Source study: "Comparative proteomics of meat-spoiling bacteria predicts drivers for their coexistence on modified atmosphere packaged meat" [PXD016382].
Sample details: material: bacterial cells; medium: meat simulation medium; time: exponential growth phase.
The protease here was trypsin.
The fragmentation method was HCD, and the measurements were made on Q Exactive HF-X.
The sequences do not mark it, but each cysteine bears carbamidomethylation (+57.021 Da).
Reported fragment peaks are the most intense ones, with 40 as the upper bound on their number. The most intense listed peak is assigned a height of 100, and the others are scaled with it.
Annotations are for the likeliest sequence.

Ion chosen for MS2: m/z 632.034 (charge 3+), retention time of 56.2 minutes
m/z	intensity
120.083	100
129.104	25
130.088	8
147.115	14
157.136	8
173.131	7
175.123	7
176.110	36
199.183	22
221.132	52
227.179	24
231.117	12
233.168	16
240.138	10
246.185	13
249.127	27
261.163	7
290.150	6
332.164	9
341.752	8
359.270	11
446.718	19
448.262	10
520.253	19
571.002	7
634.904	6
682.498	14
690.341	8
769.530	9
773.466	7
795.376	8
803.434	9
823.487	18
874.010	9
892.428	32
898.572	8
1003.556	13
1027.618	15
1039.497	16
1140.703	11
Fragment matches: 120.083 [imm. F], 129.104 [y1-18], 130.088 [y1-17], 147.115 [y1], 199.183 [internal LI-28], 221.132 [a2], 227.179 [internal LI], 231.117 [b2-18], 246.185 [y2], 249.127 [b2], 332.164 [b3-18], 341.752 [y6^2], 359.270 [y3], 634.904 [y11^2], 682.498 [y6], 769.530 [y7], 823.487 [y14^2], 874.010 [y15^2], 898.572 [y8], 1027.618 [y9], 1140.703 [y10]
Hits:
1) FTTFEKIEESPLIIVK: near certain, 99%
PTMs: none
Chemical formula: C90H144N18O26
Calculated mass: 1893.0499 Da
Matched intensity: 63%
Bonds covered: 11 of 15
Protein match: Transcriptional repressor NrdR (nrdR, A0A1D2JZX9)
Residues: 38-53
Organism: Brochothrix thermosphacta
Observed mass: 1893.080 Da